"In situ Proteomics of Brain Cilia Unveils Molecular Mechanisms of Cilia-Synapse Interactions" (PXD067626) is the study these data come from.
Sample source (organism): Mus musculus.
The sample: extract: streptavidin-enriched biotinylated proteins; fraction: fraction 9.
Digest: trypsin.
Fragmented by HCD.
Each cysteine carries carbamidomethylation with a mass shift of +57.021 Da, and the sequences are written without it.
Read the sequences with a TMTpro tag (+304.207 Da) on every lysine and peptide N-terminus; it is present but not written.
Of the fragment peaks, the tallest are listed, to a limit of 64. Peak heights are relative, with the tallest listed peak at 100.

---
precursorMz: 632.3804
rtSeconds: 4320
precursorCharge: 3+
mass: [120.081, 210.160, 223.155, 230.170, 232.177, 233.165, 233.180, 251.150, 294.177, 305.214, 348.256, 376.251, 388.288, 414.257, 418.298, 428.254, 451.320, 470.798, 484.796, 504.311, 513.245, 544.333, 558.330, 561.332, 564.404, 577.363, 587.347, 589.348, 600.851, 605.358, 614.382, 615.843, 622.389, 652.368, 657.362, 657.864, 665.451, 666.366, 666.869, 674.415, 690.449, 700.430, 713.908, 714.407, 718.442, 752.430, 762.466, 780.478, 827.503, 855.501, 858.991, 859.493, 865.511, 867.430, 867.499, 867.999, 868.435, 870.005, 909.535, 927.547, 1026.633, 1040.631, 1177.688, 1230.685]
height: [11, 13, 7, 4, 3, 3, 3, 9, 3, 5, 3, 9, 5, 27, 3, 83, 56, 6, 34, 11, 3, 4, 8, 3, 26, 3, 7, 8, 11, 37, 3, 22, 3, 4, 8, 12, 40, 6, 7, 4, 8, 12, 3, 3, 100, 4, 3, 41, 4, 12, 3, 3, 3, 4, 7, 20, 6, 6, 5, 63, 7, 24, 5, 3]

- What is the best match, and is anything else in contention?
  AQTLHLFDTLK
Posterior probability: 0.99

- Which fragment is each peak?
  120.08  imm. F
223.16  int. LH-CO
251.15  int. LH
305.21  cleaved tag
348.26  a1
376.25  b1
428.25  b5(2+)
451.32  y1
484.80  b6(2+)
504.31  b2
513.25  int. HLFD
558.33  b7(2+)
564.40  y2
577.36  a3
587.35  b3-H2O
589.35  y7(2+)
605.36  b3
615.84  b8(2+)
657.36  b9-H2O(2+)
657.86  b9-H2O(2+) isotope
665.45  y3
666.37  b9(2+)
666.87  b9(2+) isotope
690.45  a4
700.43  b4-H2O
713.91  b10-H2O(2+)
714.41  b10-H2O(2+) isotope
718.44  b4
762.47  y4-H2O
780.48  y4
827.50  a5
855.50  b5
909.54  y5-H2O
927.55  y5
1040.63  y6
1177.69  y7
1230.69  b8